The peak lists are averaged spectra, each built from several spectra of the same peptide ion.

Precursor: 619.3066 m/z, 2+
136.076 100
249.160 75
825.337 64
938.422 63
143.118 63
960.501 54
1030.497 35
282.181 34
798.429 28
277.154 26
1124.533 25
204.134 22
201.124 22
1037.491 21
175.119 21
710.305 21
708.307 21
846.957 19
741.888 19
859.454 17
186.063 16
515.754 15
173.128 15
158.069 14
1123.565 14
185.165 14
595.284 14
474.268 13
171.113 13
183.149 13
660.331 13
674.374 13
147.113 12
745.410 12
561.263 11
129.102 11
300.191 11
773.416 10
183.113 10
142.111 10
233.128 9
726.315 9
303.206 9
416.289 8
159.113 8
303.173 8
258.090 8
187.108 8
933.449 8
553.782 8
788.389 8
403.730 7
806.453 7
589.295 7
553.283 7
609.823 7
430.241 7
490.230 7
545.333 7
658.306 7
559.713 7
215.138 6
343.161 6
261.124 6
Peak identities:
Imm-Y 136.076
a2 173.128
y1 175.119
b2-H2O 183.113
b2 201.124
b3-H2O 282.181
b3 300.191
y4 595.284
y5 710.305
y6 825.337
y7 938.422
y8 1037.491
y9 1124.533
Putative peptide: LSVLDDEQYR
Match confidence: 99%
Modifications: none
Molecular formula: C53H84N14O20
Calculated monoisotopic mass: 1236.5986 Da
Matched intensity: 36%

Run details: The sample was taken from Escherichia coli. How were the ions fragmented? By HCD.